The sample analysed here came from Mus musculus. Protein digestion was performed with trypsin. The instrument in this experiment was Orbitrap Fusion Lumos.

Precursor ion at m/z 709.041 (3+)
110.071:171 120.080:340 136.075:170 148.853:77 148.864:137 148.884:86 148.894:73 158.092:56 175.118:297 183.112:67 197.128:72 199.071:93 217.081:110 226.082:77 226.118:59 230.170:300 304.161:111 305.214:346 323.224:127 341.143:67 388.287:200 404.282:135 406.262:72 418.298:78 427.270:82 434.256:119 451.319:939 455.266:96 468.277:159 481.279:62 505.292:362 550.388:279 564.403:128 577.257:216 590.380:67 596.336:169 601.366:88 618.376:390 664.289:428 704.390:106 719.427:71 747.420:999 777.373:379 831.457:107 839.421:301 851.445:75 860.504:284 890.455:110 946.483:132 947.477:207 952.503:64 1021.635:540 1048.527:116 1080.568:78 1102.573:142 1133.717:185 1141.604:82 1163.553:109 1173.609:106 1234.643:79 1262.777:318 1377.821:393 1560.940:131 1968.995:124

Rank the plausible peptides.
(tmtpro)-YQNELAGVDTELLAER
How sure: confident

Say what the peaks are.
175.118,y1
304.161,y2
601.366,y5
831.457,y7
946.483,y8
1102.573,y10
1173.609,y11
468.277,b1
596.336,b2
839.421,b4
952.503,b5
1080.568,b7
158.092,y1-17
136.075,Imm-Y
305.214,tag ion
Looks chimeric with: (tmtpro)-EALELTDTGLLSGSEER (3+), giving b2 505.292, y5 577.257, b3 618.376, y6 664.289, b4 747.420, y7 777.373, b5 860.504, y8 890.455, y9 947.477, y10 1048.527, y11 1163.553, b9 1234.643